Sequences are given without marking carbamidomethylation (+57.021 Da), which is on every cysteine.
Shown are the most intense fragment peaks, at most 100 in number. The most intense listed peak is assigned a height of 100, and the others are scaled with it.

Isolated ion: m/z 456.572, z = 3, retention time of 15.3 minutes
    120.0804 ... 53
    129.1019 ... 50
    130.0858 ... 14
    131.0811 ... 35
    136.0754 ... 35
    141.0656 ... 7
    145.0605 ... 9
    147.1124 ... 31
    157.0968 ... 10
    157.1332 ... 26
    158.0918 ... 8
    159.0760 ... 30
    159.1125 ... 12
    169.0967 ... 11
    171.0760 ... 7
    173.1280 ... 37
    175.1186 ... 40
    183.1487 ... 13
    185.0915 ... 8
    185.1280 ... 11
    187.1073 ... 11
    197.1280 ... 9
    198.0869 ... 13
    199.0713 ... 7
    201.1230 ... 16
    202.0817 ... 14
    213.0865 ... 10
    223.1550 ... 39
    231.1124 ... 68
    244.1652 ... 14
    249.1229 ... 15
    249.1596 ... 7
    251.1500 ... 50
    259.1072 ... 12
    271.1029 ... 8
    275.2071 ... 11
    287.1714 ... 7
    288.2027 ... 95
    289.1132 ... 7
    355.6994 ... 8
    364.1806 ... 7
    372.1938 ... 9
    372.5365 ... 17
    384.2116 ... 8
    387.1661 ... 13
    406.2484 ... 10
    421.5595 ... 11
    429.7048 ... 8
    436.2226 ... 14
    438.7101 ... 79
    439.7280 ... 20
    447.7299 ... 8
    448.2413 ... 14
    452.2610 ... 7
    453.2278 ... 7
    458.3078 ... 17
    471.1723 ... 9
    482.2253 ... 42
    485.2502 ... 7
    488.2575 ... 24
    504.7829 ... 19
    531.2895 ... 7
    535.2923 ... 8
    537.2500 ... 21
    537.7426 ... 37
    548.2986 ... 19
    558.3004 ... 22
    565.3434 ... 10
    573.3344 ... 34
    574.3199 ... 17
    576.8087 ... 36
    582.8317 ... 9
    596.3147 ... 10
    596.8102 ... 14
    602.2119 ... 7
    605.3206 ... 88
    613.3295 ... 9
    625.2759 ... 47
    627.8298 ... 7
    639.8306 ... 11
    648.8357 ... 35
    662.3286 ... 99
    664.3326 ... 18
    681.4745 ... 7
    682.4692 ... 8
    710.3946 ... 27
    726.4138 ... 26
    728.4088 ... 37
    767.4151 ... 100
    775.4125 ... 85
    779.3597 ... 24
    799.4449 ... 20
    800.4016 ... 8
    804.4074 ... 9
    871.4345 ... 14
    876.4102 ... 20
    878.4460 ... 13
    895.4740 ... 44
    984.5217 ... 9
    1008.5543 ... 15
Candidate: ASGGSLQGHDAVLR (confidence 0.99)
PTMs: none
Chemical formula: C56H94N20O20
Monoisotopic mass: 1366.6953 Da
Bonds covered: 12 of 13
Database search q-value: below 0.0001
Taxon: Homo sapiens
Observed mass: 1366.694 Da
Residues the ladder does not order: A11-V12
Identified fragments:
131.08 a2
141.07 b2-H2O
158.09 y1-NH3
159.08 b2
175.12 y1
198.09 b3-H2O
202.08 int(SGG)
287.17 y5^2
288.20 y2
289.11 int(SGGS)
355.70 y6^2
384.21 y7^2
439.73 y8-NH3^2
448.24 y8^2
458.31 y4
504.78 y9^2
548.30 y10^2
573.33 y5
576.81 y11^2
596.31 y12-H2O^2
596.81 y12-NH3^2
605.32 y12^2
639.83 y13-H2O^2
648.84 y13^2
710.39 y6
767.42 y7
878.45 y8-NH3
895.47 y8
1008.55 y9

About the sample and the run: The sample material stems from Homo sapiens. Doxycycline and biotin 24 h; nuclear extracts pulled down on streptavidin magnetic beads, eluted in Laemmli buffer, trypsin digested; nanoLC C18 210 min gradient, Orbitrap Fusion Lumos DDA positive mode, CID ion trap MS2. Sample conditions: strain: JVM2; material: nuclear protein extract; genotype: BioID2-SOX11 fusion; treatment: doxycycline 0.1 ug/mL and biotin 50 uM; time: 24 h; extract: streptavidin pull-down of biotinylated proteins. Proteins were subjected to digestion with trypsin. Instrument and fragmentation method: Orbitrap Fusion Lumos, HCD.